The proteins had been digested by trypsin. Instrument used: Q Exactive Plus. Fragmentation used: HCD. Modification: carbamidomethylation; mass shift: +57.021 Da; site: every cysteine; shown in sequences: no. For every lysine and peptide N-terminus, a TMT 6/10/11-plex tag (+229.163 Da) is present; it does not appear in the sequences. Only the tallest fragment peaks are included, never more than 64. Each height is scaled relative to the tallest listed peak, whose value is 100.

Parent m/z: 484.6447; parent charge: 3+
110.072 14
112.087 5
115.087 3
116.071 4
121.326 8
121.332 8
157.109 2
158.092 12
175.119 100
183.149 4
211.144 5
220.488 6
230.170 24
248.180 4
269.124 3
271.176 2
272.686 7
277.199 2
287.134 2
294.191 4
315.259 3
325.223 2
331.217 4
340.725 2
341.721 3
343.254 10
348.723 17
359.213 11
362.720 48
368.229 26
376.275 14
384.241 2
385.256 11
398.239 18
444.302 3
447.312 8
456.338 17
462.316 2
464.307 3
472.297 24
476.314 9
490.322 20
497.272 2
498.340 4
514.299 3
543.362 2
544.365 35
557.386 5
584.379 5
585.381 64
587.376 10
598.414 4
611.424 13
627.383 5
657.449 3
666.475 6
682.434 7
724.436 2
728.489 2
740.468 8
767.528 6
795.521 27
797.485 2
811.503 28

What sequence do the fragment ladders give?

Precursor: m/z 484.6447; charge: 3+; neutral mass: 1450.912 Da.

Series: y; read from: C-terminus; start: water plus a proton (19.018):
y1 376.275: +357.257 = K(+229.16)
y2 447.312: +71.037 = A
y3 544.365: +97.053 = P
y4 657.449: +113.084 = L/I
y5 728.489: +71.040 = A
MH+ exceeds the last y ion by 723.43, corresponding to an open gap

b series read N-terminus first; origin at a proton (1.007):
b1 343.254: +342.247 = L/I with the terminal +229.16
b2 490.322: +147.068 = F
b3 587.376: +97.054 = P
b4 724.436: +137.060 = H

Peptide: IFPHALPAK | calculated mass: 1450.907 Da. Note that the steps do not separate L from I.

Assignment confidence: secure
Marked peaks:
ion	m/z
y1	376.275
y2	447.312
y3	544.365
y3(2+)	272.686
y4	657.449
y5	728.489
b1	343.254
b2	490.322
b3	587.376
b4	724.436
b4(2+)	362.720
b5(2+)	398.239
a1	315.259
imm(H)	110.072
cleaved tag	230.170